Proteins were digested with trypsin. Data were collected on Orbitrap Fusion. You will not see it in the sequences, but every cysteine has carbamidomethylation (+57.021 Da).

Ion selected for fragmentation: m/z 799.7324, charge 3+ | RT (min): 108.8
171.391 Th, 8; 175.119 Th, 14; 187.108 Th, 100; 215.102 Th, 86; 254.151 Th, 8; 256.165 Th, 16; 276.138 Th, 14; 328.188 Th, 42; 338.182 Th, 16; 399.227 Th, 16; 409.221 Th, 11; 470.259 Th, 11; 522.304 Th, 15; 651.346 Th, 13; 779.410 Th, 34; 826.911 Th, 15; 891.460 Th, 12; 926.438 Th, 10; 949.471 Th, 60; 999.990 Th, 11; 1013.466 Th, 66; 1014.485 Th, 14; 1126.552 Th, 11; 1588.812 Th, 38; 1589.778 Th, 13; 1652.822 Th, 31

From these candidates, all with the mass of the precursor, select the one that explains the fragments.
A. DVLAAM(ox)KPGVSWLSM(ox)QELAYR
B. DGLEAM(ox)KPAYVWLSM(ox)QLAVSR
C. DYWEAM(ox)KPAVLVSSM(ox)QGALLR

A, that is, DVLAAM(ox)KPGVSWLSM(ox)QELAYR. Matches among the b and y ions: 16 for A, 1 for B and 2 for C.

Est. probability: 0.99
Matched peaks:
- 175.12: y1
- 187.11: a2
- 215.10: b2
- 254.15: int(PGV)
- 256.17: int(LAA)
- 276.14: int(M(ox)K)
- 328.19: b3
- 338.18: y2
- 399.23: b4
- 409.22: y3
- 470.26: b5
- 522.30: y4
- 651.35: y5
- 779.41: y6
- 826.91: y14²⁺
- 926.44: y7
- 949.47: y8-CH4SO
- 999.99: y17²⁺
- 1013.47: y8
- 1126.55: y9
- 1588.81: y14-CH4SO
- 1652.82: y14